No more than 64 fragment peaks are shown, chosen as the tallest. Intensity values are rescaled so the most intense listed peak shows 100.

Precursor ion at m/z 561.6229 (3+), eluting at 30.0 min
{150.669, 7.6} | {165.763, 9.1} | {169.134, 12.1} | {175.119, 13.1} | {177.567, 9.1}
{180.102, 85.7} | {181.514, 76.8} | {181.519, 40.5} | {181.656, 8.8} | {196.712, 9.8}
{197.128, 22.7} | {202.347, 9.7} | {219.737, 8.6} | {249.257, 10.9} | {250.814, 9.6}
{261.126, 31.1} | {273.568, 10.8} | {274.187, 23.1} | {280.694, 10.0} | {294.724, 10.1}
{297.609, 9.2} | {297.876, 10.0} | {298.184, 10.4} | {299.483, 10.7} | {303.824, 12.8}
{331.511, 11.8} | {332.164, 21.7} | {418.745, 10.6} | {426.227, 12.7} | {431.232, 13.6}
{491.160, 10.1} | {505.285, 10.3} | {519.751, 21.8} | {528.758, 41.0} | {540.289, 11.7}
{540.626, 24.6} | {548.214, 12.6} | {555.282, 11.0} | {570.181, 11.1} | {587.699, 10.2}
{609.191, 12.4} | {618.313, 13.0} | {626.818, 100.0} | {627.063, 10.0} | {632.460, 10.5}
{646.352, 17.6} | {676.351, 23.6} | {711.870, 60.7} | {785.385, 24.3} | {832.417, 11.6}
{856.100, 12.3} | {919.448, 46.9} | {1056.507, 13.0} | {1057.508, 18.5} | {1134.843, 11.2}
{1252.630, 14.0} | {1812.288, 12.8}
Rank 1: LM[+15.9949]AVPVHSDAAATEVR
Estimated confidence: 0.99
Chemical formula: C71H119N21O24S | Calculated mass: 1681.8458 Da | Mass error: +0.7 ppm | Intensity explained: 47% | Source protein: Uncharacterized protein (CHLRE_12g502150v5, A0A2K3D375) | Protein positions: 1002-1017 | Observed mass: 1681.847 Da | Residues the ladder does not order: P5-V6, D9-A10, A11-E14
Annotated peaks: 626.82 = y12++; 711.87 = y14++; 919.45 = y9; 528.76 = y10++; 261.13 = b2; 785.39 = y15++; 676.35 = y13++; 274.19 = y2; 197.13 = b2-CH4SO; 519.75 = y10-H2O++; 332.16 = b3; 646.35 = y6; 1252.63 = y12; 431.23 = b4; 175.12 = y1; 1056.51 = y10; 426.23 = b8++; 540.29 = precursor-CH4SO+++; 832.42 = y8

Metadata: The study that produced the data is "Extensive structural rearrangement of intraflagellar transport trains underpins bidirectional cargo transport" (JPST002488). The sample was prepared from Chlamydomonas reinhardtii. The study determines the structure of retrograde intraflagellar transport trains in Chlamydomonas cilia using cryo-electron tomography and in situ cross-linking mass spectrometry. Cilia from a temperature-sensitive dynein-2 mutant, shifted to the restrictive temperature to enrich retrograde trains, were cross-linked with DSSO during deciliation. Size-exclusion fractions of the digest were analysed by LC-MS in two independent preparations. Recorded for this sample: strain: CC-4422 (dhc1b-3, mt+); genotype: dhc1b-3 temperature-sensitive dynein-2 heavy chain mutant; material: cilia; treatment: 34 °C for 10 hours, in situ DSSO cross-linking; medium: Tris-acetate-phosphate (TAP); extract: DSSO cross-linked peptides, size exclusion chromatography fraction; fraction: SEC C4. Protease for the digest: trypsin. Instrument for these spectra: Orbitrap Eclipse.